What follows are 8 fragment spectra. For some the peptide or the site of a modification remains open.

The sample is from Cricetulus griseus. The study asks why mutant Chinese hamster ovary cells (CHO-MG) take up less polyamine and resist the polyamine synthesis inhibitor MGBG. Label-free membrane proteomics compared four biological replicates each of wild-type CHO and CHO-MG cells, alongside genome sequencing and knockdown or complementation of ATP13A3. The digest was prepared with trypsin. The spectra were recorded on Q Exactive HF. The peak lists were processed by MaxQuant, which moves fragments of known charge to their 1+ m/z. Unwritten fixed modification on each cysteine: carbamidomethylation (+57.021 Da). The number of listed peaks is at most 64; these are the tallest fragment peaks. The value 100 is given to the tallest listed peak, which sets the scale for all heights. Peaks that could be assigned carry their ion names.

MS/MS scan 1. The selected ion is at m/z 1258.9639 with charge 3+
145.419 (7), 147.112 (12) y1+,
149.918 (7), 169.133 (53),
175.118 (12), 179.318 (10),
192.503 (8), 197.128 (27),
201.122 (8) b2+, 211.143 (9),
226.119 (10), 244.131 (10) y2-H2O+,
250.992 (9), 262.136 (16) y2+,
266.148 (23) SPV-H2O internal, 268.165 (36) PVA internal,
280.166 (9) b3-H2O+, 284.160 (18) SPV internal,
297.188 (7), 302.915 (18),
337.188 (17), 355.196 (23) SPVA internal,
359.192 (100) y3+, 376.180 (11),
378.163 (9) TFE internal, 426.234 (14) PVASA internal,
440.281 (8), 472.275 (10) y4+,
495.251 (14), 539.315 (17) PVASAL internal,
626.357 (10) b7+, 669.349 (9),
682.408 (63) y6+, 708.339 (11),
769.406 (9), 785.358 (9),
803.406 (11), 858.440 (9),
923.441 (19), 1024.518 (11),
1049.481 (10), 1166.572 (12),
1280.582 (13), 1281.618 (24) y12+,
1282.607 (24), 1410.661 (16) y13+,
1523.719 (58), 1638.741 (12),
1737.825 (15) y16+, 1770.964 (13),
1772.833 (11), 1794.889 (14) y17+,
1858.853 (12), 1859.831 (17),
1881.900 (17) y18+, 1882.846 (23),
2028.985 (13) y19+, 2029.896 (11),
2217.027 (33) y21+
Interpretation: ISPVASALETTFEVISTFSGVDLEGGTCSHPLIPDK
Confidence: 90%
Other contenders: none
Theoretical neutral mass: 3773.8710 Da | Observed mass: 3773.870 Da | Order taken from the database: I1-S2, P3-A7, L8-I15, S16-T17, V21-L23, G25-H30, P31-L32

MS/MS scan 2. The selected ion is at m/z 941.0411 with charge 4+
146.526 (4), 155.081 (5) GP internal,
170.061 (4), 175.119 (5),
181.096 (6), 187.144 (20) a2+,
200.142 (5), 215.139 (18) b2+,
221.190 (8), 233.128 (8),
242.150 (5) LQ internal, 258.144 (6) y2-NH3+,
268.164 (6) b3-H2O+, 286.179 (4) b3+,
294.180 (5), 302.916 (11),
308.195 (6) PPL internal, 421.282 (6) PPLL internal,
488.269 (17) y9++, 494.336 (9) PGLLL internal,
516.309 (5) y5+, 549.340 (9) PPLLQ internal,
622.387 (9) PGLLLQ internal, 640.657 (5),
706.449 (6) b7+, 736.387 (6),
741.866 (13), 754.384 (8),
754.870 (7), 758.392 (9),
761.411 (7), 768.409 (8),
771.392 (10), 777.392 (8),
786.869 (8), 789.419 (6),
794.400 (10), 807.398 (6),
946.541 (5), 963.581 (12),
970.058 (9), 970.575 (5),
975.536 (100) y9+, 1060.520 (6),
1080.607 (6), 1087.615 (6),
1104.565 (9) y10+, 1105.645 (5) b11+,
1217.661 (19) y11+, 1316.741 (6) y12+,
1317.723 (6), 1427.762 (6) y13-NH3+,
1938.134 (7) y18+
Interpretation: TLAPPLLQITGPYFPTLPGLLLQVLEPPQHGALQK
Confidence: 90%
Other contenders: none
Theoretical neutral mass: 3760.1331 Da | Observed mass: 3760.135 Da | Order taken from the database: T1-L2, P4-L7, Q8-G11, P12-L17, P18-Q23, P27-H30, G31-K35

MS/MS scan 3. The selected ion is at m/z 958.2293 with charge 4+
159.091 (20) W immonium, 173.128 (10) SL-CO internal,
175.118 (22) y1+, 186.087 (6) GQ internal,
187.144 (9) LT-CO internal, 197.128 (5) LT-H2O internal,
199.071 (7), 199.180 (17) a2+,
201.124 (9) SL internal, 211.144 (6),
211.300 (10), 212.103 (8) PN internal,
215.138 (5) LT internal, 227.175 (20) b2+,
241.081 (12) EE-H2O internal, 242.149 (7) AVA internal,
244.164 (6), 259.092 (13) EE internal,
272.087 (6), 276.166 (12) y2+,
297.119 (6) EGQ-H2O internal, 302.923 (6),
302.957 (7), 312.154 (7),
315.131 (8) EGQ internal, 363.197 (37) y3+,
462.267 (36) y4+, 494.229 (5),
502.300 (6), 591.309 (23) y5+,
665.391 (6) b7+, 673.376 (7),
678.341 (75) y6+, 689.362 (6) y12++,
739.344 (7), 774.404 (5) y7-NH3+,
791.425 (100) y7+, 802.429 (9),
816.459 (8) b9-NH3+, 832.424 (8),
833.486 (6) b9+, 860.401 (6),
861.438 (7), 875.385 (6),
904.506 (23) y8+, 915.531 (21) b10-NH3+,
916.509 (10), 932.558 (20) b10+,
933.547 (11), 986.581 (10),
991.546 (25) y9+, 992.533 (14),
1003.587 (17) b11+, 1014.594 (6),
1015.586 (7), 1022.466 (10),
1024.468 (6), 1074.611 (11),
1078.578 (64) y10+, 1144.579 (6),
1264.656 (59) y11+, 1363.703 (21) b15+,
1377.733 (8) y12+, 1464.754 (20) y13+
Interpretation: LLLGPNGPAVAASSDLTSEEEEGQSLWSSILSEVSTR
Confidence: 99%
Other contenders: none
Theoretical neutral mass: 3828.8905 Da | Observed mass: 3828.888 Da | Order taken from the database: L3-G7, P8-A9, A12-D15, L16-Q24

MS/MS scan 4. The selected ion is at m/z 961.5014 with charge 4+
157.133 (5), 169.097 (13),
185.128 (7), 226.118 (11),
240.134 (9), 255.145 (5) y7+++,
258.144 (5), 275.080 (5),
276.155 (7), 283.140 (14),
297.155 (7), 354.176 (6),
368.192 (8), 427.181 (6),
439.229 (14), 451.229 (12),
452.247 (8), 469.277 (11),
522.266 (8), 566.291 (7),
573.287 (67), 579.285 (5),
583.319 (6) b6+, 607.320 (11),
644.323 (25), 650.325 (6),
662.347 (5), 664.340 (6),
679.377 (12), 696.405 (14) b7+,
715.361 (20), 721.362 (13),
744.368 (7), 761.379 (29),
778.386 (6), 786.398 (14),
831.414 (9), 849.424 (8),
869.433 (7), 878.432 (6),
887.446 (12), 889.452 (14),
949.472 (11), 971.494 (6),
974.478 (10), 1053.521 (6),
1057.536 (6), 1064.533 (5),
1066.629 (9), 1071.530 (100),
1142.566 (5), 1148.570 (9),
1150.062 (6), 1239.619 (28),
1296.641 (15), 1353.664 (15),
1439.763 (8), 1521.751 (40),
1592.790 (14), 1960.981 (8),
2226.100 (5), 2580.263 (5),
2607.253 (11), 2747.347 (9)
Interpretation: FAVPPALGSNLTDNVMITVDIIPSGWNAADGKSDKTK
Confidence: 45%
Other contenders: something unlisted - 55%
Observed mass: 3841.976 Da

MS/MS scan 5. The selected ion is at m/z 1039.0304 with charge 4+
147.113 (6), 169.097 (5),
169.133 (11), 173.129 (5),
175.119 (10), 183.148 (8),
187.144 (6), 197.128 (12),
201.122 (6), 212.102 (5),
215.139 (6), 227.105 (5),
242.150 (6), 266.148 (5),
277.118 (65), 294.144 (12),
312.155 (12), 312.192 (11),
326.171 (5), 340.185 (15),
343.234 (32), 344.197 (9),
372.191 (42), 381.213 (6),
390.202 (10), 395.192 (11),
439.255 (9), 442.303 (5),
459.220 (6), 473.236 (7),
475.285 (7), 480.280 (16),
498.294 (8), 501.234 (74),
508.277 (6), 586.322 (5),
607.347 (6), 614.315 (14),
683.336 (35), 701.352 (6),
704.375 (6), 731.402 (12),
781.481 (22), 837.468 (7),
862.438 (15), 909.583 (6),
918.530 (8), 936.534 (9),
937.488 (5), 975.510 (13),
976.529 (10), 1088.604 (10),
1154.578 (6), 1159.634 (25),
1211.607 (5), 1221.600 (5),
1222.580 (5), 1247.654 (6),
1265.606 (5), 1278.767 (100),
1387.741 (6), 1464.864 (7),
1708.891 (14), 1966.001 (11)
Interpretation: unidentified
Observed mass: 4152.092 Da

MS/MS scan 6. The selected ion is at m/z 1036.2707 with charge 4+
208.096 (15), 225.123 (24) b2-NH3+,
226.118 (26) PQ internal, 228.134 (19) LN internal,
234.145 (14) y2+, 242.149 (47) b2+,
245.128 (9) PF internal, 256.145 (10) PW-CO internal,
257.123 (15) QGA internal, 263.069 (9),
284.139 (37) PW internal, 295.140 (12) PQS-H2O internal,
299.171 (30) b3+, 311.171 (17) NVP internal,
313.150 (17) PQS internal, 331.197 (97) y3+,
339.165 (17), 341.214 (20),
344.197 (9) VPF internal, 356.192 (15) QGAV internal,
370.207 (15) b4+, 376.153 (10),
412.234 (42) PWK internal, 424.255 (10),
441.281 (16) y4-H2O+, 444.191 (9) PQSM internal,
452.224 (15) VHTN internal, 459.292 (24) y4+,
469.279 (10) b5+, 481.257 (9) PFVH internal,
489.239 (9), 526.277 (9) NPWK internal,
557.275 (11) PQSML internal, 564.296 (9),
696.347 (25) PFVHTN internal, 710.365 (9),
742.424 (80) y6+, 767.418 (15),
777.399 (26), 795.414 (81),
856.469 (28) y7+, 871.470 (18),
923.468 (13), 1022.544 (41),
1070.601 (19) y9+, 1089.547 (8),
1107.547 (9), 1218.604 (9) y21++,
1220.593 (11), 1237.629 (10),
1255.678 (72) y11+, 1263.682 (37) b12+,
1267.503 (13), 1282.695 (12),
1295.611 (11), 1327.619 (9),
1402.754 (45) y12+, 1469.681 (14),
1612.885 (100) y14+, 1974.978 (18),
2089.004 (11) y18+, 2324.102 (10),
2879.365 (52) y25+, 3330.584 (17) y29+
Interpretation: LQGAVPFVHTNVPQSMLSFDCSNPLFGQTLNPWKPSK
Confidence: 99%
Other contenders: none
Theoretical neutral mass: 4141.0554 Da | Protein's organism: Cricetulus griseus | Observed mass: 4141.054 Da | Order taken from the database: L1-Q2, P6-V8, H9-V12, P13-M16, L17-F19, D20-N23, P24-L25, G27-Q28, T29-L30, P32-W33, S36-K37

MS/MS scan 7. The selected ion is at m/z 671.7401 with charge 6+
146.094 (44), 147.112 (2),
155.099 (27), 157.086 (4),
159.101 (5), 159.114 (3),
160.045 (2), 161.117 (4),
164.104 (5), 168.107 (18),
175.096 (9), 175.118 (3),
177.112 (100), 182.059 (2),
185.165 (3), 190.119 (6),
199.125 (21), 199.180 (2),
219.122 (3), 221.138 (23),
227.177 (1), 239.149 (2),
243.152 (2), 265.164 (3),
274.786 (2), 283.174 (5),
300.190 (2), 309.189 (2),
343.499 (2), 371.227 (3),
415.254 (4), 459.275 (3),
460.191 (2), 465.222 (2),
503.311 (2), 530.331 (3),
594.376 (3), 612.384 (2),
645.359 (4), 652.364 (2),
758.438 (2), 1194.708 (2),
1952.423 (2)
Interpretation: no reliable match
Observed mass: 4024.397 Da

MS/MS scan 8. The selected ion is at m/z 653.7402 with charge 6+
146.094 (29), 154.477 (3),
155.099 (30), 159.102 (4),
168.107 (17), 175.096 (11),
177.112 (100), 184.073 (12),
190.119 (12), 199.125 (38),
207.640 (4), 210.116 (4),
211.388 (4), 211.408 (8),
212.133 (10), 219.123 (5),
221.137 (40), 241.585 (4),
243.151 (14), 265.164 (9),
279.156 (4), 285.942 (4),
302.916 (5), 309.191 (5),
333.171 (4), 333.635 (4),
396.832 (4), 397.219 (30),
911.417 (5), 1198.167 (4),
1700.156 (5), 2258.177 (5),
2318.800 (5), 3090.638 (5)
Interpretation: no peptide assigned
Observed mass: 3916.398 Da